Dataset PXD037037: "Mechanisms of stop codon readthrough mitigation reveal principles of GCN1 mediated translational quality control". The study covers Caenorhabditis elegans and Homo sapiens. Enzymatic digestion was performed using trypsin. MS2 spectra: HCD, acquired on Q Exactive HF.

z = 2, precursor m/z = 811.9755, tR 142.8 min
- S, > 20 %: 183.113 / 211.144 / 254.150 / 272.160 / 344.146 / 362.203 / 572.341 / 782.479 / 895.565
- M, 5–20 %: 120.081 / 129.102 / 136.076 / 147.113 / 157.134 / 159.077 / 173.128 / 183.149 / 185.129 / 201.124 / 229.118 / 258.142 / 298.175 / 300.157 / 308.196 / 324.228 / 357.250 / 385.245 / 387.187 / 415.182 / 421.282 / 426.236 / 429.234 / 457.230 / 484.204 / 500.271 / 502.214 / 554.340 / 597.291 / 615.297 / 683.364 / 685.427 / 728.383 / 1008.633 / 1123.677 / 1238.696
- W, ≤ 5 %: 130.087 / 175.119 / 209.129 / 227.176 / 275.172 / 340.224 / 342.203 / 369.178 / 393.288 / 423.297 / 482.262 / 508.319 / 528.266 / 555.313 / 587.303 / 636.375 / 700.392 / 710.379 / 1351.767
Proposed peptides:
1. ISAIDDLLPLPISQK [0.99]
Modified residues: none
Calculated mass: 1621.9291 Da
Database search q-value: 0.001
Source protein: Domain of unknown function WSN domain-containing protein (CELE_M70.3, Q965J8)
Protein's organism: Caenorhabditis elegans
Measured neutral mass: 1621.936 Da
Residues the ladder does not order: I1-S2, P11-I12
Fragment matches: 572.341 = y5; 782.479 = y7; 254.150 = b3-H2O; 362.203 = y3; 183.113 = b2-H2O; 344.146 = int IDD; 272.160 = b3; 211.144 = int LP; 895.565 = y8; 183.149 = int LP-CO; 1238.696 = y11; 597.291 = b6-H2O; 157.134 = int AI-CO; 615.297 = b6; 201.124 = b2; 457.230 = int IDDL; 357.250 = a4; 415.182 = int AIDD; 147.113 = y1; 324.228 = int LLP; 387.187 = int SAID; 229.118 = int ID; 421.282 = int LPLP; 728.383 = b7; 185.129 = int AI; 426.236 = int PISQ; 129.102 = y1-H2O; 298.175 = int PIS; 1123.677 = y10; 173.128 = a2; 159.077 = int SA; 308.196 = int PLP; 685.427 = y6; 385.245 = b4; 500.271 = b5; 300.157 = int AID; 258.142 = y2-NH3; 555.313 = y5-NH3; 636.375 = int PLPISQ; 342.203 = int DLL; 587.303 = a6; 482.262 = b5-H2O; 275.172 = y2; 710.379 = b7-H2O; 130.087 = y1-NH3; 700.392 = a7; 227.176 = int LL